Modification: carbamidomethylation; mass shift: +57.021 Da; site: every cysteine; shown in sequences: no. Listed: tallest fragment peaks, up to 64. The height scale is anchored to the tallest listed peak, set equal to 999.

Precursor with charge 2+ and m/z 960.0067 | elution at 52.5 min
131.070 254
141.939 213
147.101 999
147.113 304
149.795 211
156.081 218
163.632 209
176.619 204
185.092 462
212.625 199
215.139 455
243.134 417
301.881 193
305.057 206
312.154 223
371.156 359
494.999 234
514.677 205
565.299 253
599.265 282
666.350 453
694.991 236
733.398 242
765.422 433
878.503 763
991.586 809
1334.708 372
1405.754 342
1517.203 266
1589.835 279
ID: ELSPSADEVIIVTSSLMK, 99%
Formula: C83H143N19O30S; Share of listed intensity explained: 60%; Protein: Coatomer subunit gamma-2 (Os07g0201100, Q6Z382); Residues: 97-114; Organism: Oryza sativa; Precursor neutral mass: 1917.999 Da
Peak labels:
147.113,y1
185.092,int SP
215.139,a2
243.134,b2
312.154,b3-18
371.156,int PSAD
565.299,y5
599.265,int PSADEV
666.350,y6
765.422,y7
878.503,y8
991.586,y9
1334.708,y12
1405.754,y13
1589.835,y15

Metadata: Derived from Oryza sativa. The study identifies proteins that bind the rice protein MHZ9 by immunoprecipitation and mass spectrometry. Ethylene-treated etiolated seedlings expressing GFP-MHZ9 were to be compared with wild-type seedlings as negative control. Conditions of this sample: material: etiolated seedlings; treatment: ethylene; dose: 10 μL/L; time: 8 h ethylene, 2-day-old seedlings; extract: GFP-Trap immunoprecipitation. Proteolytic enzyme: trypsin. The instrument was Q Exactive.